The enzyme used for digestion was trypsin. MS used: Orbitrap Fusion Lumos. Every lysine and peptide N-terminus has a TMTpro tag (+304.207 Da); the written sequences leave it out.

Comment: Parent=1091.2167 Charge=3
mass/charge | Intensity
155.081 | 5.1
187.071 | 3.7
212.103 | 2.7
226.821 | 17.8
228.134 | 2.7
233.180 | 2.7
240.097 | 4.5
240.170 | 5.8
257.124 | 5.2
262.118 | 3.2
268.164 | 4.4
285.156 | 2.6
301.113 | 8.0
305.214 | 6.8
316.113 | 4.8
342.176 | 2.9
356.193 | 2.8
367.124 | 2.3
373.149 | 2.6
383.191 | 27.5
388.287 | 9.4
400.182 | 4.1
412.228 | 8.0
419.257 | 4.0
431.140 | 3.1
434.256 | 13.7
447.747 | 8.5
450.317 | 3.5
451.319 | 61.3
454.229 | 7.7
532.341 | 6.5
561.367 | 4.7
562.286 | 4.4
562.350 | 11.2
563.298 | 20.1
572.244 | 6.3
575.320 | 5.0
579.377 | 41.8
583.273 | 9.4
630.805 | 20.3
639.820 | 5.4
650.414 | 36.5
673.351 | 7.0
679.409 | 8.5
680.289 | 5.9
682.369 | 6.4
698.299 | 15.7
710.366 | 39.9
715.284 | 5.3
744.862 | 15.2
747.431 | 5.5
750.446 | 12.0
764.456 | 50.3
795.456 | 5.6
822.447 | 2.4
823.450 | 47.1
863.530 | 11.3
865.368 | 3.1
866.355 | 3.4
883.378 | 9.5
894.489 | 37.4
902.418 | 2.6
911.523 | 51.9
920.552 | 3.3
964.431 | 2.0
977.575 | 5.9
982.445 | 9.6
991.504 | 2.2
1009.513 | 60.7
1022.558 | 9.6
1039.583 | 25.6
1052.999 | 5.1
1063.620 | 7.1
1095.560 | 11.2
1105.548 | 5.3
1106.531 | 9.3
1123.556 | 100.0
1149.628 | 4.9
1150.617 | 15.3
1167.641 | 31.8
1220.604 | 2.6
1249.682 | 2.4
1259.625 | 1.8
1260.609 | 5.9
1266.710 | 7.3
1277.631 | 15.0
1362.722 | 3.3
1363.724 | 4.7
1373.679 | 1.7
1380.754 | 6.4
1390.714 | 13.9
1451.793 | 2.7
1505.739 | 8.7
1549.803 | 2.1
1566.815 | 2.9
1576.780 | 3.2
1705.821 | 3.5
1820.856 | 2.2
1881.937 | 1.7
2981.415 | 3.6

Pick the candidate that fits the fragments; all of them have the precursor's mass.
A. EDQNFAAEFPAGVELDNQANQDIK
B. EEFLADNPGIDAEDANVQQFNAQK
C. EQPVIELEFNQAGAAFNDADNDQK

B fits best.

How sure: near certain
Annotation:
155.081: int PG
187.071: int AD
212.103: int NP
228.134: int VQ
257.124: int QQ
262.118: int FN
268.164: int PGI
285.156: int ANV
301.113: int ADN
305.214: whole tag
316.113: int DAE
342.176: int NVQ
356.193: int VQQ
383.191: int PGID
400.182: int DANV
431.140: int DAED
434.256: b(1)+
451.319: y(1)+
454.229: int PGIDA
561.367: y(2)-H2O+
562.350: y(2)-NH3+
563.298: b(2)+
579.377: y(2)+
583.273: int PGIDAE
650.414: y(3)+
682.369: a(3)+
710.366: b(3)+
747.431: y(4)-NH3+
764.456: y(4)+
795.456: a(4)+
823.450: b(4)+
894.489: b(5)+
911.523: y(5)+
991.504: b(6)-H2O+
1009.513: b(6)+
1022.558: y(6)-NH3+
1039.583: y(6)+
1095.560: a(7)+
1105.548: b(7)-H2O+
1106.531: b(7)-NH3+
1123.556: b(7)+
1150.617: y(7)-NH3+
1167.641: y(7)+
1220.604: b(8)+
1249.682: y(8)-NH3+
1259.625: b(9)-H2O+
1260.609: b(9)-NH3+
1266.710: y(8)+
1277.631: b(9)+
1362.722: a(10)+
1363.724: y(9)-NH3+
1373.679: b(10)-NH3+
1380.754: y(9)+
1390.714: b(10)+
1451.793: y(10)+
1505.739: b(11)+
1549.803: y(11)-NH3+
1566.815: y(11)+
1576.780: b(12)+
1705.821: b(13)+
1820.856: b(14)+
1881.937: y(14)+